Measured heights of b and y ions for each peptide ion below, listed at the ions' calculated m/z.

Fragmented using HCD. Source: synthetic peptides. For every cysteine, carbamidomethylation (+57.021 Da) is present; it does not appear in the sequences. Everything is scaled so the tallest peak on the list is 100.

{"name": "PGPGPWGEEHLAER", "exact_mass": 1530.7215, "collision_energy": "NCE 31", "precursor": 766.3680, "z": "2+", "msms": [
  {"mz": 689.331, "intensity": 100, "label": "y12^2+"},
  {"mz": 717.842, "intensity": 44, "label": "y13^2+"},
  {"mz": 612.294, "intensity": 31, "label": "y10^2+"},
  {"mz": 940.448, "intensity": 24, "label": "y8"},
  {"mz": 640.805, "intensity": 21, "label": "y11^2+"},
  {"mz": 1223.580, "intensity": 19, "label": "y10"},
  {"mz": 309.156, "intensity": 17, "label": "b4"},
  {"mz": 155.081, "intensity": 13, "label": "b2"},
  {"mz": 1280.602, "intensity": 12, "label": "y11"},
  {"mz": 175.119, "intensity": 12, "label": "y1"},
  {"mz": 625.342, "intensity": 9, "label": "y5"},
  {"mz": 754.384, "intensity": 8, "label": "y6"},
  {"mz": 375.199, "intensity": 8, "label": "y3"},
  {"mz": 1126.528, "intensity": 8, "label": "y9"},
  {"mz": 883.427, "intensity": 6, "label": "y7"},
  {"mz": 488.283, "intensity": 5, "label": "y4"},
  {"mz": 252.134, "intensity": 5, "label": "b3"},
  {"mz": 592.288, "intensity": 4, "label": "b6"},
  {"mz": 563.767, "intensity": 3, "label": "y9^2+"},
  {"mz": 1434.676, "intensity": 3, "label": "y13"},
  {"mz": 1377.655, "intensity": 3, "label": "y12"},
  {"mz": 304.162, "intensity": 3, "label": "y2"},
  {"mz": 1357.617, "intensity": 3, "label": "b13"},
  {"mz": 907.394, "intensity": 3, "label": "b9"},
  {"mz": 1157.537, "intensity": 2, "label": "b11"},
  {"mz": 406.208, "intensity": 2, "label": "b5"},
  {"mz": 778.352, "intensity": 2, "label": "b8"},
  {"mz": 1044.453, "intensity": 2, "label": "b10"},
  {"mz": 522.730, "intensity": 2, "label": "b10^2+"},
  {"mz": 649.309, "intensity": 1, "label": "b7"},
  {"mz": 579.272, "intensity": 1, "label": "b11^2+"}
]}

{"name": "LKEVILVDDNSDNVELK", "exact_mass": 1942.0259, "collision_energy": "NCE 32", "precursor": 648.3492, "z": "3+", "msms": [
  {"mz": 583.381, "intensity": 100, "label": "b5"},
  {"mz": 147.113, "intensity": 96, "label": "y1"},
  {"mz": 696.465, "intensity": 96, "label": "b6"},
  {"mz": 717.378, "intensity": 65, "label": "y6"},
  {"mz": 260.197, "intensity": 65, "label": "y2"},
  {"mz": 804.410, "intensity": 64, "label": "y7"},
  {"mz": 470.297, "intensity": 58, "label": "b4"},
  {"mz": 371.229, "intensity": 58, "label": "b3"},
  {"mz": 1148.507, "intensity": 57, "label": "y10"},
  {"mz": 918.453, "intensity": 37, "label": "y8"},
  {"mz": 389.239, "intensity": 37, "label": "y3"},
  {"mz": 242.186, "intensity": 34, "label": "b2"},
  {"mz": 602.351, "intensity": 33, "label": "y5"},
  {"mz": 488.308, "intensity": 26, "label": "y4"},
  {"mz": 1033.480, "intensity": 17, "label": "y9"},
  {"mz": 851.431, "intensity": 15, "label": "y15^2+"},
  {"mz": 728.370, "intensity": 15, "label": "b13^2+"},
  {"mz": 624.291, "intensity": 11, "label": "y11^2+"}
]}

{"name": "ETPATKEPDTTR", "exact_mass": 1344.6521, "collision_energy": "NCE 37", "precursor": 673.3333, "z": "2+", "msms": [
  {"mz": 589.294, "intensity": 100, "label": "y5"},
  {"mz": 558.288, "intensity": 61, "label": "y10^2+"},
  {"mz": 718.337, "intensity": 50, "label": "y6"},
  {"mz": 947.479, "intensity": 45, "label": "y8"},
  {"mz": 377.214, "intensity": 36, "label": "y3"},
  {"mz": 846.432, "intensity": 36, "label": "y7"},
  {"mz": 1115.569, "intensity": 30, "label": "y10"},
  {"mz": 1018.516, "intensity": 22, "label": "y9"},
  {"mz": 474.243, "intensity": 10, "label": "y8^2+"},
  {"mz": 175.119, "intensity": 10, "label": "y1"},
  {"mz": 509.762, "intensity": 9, "label": "y9^2+"},
  {"mz": 608.812, "intensity": 6, "label": "y11^2+"},
  {"mz": 231.098, "intensity": 5, "label": "b2"},
  {"mz": 423.719, "intensity": 5, "label": "y7^2+"},
  {"mz": 492.241, "intensity": 4, "label": "y4"},
  {"mz": 276.167, "intensity": 3, "label": "y2"},
  {"mz": 399.187, "intensity": 2, "label": "b4"},
  {"mz": 757.373, "intensity": 2, "label": "b7"},
  {"mz": 628.330, "intensity": 1, "label": "b6"},
  {"mz": 328.150, "intensity": 1, "label": "b3"}
]}

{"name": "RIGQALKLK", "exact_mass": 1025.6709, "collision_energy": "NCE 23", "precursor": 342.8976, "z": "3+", "msms": [
  {"mz": 455.272, "intensity": 100, "label": "b4"},
  {"mz": 501.376, "intensity": 71, "label": "y4"},
  {"mz": 526.310, "intensity": 66, "label": "b5"},
  {"mz": 388.292, "intensity": 62, "label": "y3"},
  {"mz": 572.413, "intensity": 58, "label": "y5"},
  {"mz": 327.214, "intensity": 56, "label": "b3"},
  {"mz": 260.197, "intensity": 38, "label": "y2"},
  {"mz": 639.394, "intensity": 31, "label": "b6"},
  {"mz": 270.192, "intensity": 25, "label": "b2"},
  {"mz": 440.790, "intensity": 25, "label": "b8^2+"},
  {"mz": 147.113, "intensity": 22, "label": "y1"},
  {"mz": 286.710, "intensity": 17, "label": "y5^2+"},
  {"mz": 251.192, "intensity": 16, "label": "y4^2+"},
  {"mz": 228.140, "intensity": 15, "label": "b4^2+"},
  {"mz": 263.658, "intensity": 7, "label": "b5^2+"},
  {"mz": 767.489, "intensity": 5, "label": "b7"},
  {"mz": 194.650, "intensity": 3, "label": "y3^2+"},
  {"mz": 757.493, "intensity": 2, "label": "y7"},
  {"mz": 379.250, "intensity": 2, "label": "y7^2+"},
  {"mz": 164.111, "intensity": 2, "label": "b3^2+"},
  {"mz": 350.739, "intensity": 1, "label": "y6^2+"},
  {"mz": 384.248, "intensity": 1, "label": "b7^2+"},
  {"mz": 435.792, "intensity": 1, "label": "y8^2+"},
  {"mz": 700.472, "intensity": 1, "label": "y6"},
  {"mz": 320.200, "intensity": 1, "label": "b6^2+"}
]}

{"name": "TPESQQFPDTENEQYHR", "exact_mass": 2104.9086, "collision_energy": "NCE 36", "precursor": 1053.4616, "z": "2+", "msms": [
  {"mz": 1288.555, "intensity": 100, "label": "y10"},
  {"mz": 1076.476, "intensity": 40, "label": "y8"},
  {"mz": 1435.624, "intensity": 24, "label": "y11"},
  {"mz": 199.108, "intensity": 15, "label": "b2"},
  {"mz": 175.119, "intensity": 15, "label": "y1"},
  {"mz": 846.385, "intensity": 11, "label": "y6"},
  {"mz": 312.178, "intensity": 10, "label": "y2"},
  {"mz": 603.300, "intensity": 9, "label": "y4"},
  {"mz": 671.299, "intensity": 9, "label": "b6"},
  {"mz": 328.150, "intensity": 9, "label": "b3"}
]}

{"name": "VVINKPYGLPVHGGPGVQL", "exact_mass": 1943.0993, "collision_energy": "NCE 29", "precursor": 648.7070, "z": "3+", "msms": [
  {"mz": 793.446, "intensity": 100, "label": "b16^2+"},
  {"mz": 842.980, "intensity": 92, "label": "b17^2+"},
  {"mz": 199.144, "intensity": 68, "label": "b2"},
  {"mz": 132.102, "intensity": 67, "label": "y1"},
  {"mz": 907.010, "intensity": 28, "label": "b18^2+"},
  {"mz": 260.160, "intensity": 24, "label": "y2"},
  {"mz": 716.409, "intensity": 19, "label": "b14^2+"},
  {"mz": 984.588, "intensity": 14, "label": "b9"},
  {"mz": 960.526, "intensity": 14, "label": "y10"},
  {"mz": 627.346, "intensity": 13, "label": "y7"},
  {"mz": 873.489, "intensity": 12, "label": "y17^2+"},
  {"mz": 871.504, "intensity": 10, "label": "b8"},
  {"mz": 312.228, "intensity": 10, "label": "b3"},
  {"mz": 764.405, "intensity": 10, "label": "y8"},
  {"mz": 554.366, "intensity": 8, "label": "b5"},
  {"mz": 659.388, "intensity": 8, "label": "b12^2+"},
  {"mz": 814.482, "intensity": 8, "label": "b7"},
  {"mz": 426.271, "intensity": 7, "label": "b4"},
  {"mz": 1390.748, "intensity": 6, "label": "y14"}
]}